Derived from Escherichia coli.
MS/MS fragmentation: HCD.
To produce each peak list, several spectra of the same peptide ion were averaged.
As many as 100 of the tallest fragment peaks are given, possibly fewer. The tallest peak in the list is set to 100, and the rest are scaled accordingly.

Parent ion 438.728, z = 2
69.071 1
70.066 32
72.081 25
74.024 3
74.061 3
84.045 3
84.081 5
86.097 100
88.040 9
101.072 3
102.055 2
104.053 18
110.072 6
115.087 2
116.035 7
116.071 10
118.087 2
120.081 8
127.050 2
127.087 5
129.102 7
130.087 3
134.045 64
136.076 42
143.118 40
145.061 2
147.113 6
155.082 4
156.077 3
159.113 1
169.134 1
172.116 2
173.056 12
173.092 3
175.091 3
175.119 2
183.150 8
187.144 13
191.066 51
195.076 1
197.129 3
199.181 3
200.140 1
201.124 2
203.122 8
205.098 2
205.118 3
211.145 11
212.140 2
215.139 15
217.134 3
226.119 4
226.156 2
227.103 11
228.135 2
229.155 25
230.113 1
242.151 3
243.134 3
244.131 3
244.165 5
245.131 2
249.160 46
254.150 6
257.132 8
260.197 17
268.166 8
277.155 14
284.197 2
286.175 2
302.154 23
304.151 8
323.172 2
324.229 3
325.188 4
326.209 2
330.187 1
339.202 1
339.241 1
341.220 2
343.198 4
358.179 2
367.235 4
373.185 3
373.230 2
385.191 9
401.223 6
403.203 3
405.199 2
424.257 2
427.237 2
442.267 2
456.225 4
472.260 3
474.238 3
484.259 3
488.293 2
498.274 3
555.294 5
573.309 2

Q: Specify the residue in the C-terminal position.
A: Aspartate, i.e. D.

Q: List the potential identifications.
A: AVMVATLGD (prob. 99%)

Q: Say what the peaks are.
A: imm L/I = 86.097; y1 = 134.045; y2 = 191.066; a2 = 143.118; imm V = 72.081; b3 = 302.154; imm M = 104.053; int. TL = 215.139; int. TL-CO = 187.144; y2-H2O = 173.056; imm D = 88.040; int. ATL-H2O = 268.166; y3 = 304.151; y1-H2O = 116.035; b4 = 401.223; b6-H2O = 555.294; int. AT-H2O = 155.082; int. ATLG = 343.198; int. MVAT = 403.203; int. AT = 173.092; int. TL-H2O = 197.129; b5 = 472.260; imm T = 74.061; b6 = 573.309; y4 = 405.199; a4 = 373.230; int. ATL = 286.175; int. VMV = 330.187

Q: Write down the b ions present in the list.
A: b3, b4, b5 and b6.